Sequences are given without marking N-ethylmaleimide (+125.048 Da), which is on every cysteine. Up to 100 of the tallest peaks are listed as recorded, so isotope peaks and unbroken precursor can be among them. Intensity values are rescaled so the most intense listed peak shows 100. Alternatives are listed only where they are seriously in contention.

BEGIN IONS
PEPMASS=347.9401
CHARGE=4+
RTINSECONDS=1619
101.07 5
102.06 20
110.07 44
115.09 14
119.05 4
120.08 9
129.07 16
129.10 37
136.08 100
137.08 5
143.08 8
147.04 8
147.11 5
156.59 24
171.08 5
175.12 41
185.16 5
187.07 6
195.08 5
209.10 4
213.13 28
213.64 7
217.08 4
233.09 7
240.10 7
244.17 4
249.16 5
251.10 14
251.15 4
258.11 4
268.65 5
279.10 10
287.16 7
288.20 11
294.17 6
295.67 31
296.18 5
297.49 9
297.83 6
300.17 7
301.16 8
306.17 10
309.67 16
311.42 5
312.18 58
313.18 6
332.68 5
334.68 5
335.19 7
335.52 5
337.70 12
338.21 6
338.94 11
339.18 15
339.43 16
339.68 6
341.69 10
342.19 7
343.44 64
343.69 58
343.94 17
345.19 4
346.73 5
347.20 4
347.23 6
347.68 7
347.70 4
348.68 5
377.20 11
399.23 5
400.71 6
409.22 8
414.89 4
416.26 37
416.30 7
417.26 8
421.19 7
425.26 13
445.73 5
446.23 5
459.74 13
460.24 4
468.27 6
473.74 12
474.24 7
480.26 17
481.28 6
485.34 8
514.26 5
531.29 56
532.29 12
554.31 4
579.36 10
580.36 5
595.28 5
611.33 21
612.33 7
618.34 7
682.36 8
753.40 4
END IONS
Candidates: {"EQKLHAAGEIHR": "firm, 99%"}
Mods: none
Elemental formula: C59H97N21O18
Calculated mass: 1387.7320 Da
Precursor mass error: -0.5 ppm
Bond coverage: 10 of 11
Protein: Karst, isoform E (kst, A8JNJ6)
Measured neutral mass: 1387.731 Da
Stretches of unproven order: E1-Q2
Peak labels: y1 (175.12) | y2 (312.18) | y2²⁺ (156.59) | y3 (425.26) | y3²⁺ (213.13) | y4 (554.31) | y5 (611.33) | y5²⁺ (306.17) | y6 (682.36) | y6²⁺ (341.69) | y7 (753.40) | y7²⁺ (377.20) | y8²⁺ (445.73) | y8³⁺ (297.49) | y9³⁺ (335.19) | b2 (258.11) | y2-H2O (294.17) | y4-H2O²⁺ (268.65) | y6-H2O²⁺ (332.68) | b2-H2O (240.10) | b4-H2O (481.28) | b5-H2O (618.34) | b5-H2O²⁺ (309.67) | b6-H2O²⁺ (345.19) | b8-H2O²⁺ (409.22) | b9-H2O²⁺ (473.74) | a1 (102.06) | precursor-H2O⁴⁺ (343.44) | internal AA-CO (115.09) | internal AG (129.07) | internal AA (143.08) | internal GE (187.07) | internal HA (209.10) | internal LH (251.15) | immonium Q (101.07) | immonium H (110.07) | y3²⁺ 13C (213.64) | y8³⁺ 13C (297.83) | y2 13C (313.18) | y9³⁺ 13C (335.52) | y6²⁺ 13C (342.19) | precursor-H2O⁴⁺ 13C (343.69) | precursor-H2O⁴⁺ 13C2 (343.94) | y8²⁺ 13C (446.23) | b9-H2O²⁺ 13C (474.24) | y5 13C (612.33)

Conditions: Sample source (organism): Drosophila melanogaster. Sample details: strain: S2R+; material: cells; genotype: control knockdown (lacZ dsRNA). For digestion, trypsin was used. The peptide ions were fragmented by HCD; the mass spectrometer was Q Exactive Plus.